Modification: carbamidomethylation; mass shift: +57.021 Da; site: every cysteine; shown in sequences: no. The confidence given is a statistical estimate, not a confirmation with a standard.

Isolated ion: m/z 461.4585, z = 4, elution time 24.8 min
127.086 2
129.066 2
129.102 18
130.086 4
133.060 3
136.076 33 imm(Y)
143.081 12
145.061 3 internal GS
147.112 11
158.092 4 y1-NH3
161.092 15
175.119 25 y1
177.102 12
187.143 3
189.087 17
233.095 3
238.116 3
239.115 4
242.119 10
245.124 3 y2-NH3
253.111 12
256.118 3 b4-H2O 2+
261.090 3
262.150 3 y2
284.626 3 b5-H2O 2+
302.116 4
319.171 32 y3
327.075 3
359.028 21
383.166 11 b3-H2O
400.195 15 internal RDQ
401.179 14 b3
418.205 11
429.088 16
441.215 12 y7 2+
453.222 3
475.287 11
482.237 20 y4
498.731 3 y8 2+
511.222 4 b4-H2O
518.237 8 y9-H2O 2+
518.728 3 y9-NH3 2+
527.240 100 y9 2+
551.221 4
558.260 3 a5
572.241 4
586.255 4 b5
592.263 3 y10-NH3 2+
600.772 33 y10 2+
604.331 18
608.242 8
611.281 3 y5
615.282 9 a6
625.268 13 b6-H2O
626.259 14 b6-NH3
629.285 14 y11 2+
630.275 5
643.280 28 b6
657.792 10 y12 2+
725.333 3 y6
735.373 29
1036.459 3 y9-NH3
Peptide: ERDQGGFGDRNEYGSR (high, 99%)
Calculated mass: 1841.8041 Da
Cleavages seen: 13 of 15
From protein: Far upstream element-binding protein 2 (KHSRP, Q92945)
Position in protein: 305-320
Neutral mass: 1841.805 Da

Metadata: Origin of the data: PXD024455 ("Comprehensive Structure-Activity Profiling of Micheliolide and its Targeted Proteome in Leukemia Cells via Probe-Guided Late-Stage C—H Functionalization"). The sample was obtained from Homo sapiens. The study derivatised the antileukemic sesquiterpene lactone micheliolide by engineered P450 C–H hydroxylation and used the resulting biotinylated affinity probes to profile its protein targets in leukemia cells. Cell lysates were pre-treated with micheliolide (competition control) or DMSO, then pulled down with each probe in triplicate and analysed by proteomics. Experimental condition: strain: M9-ENL1; material: cell lysate; extract: neutravidin pull-down with biotinylated micheliolide probe. The protein sample was treated with trypsin for digestion. Instrument: Q Exactive Plus (fragmentation by HCD).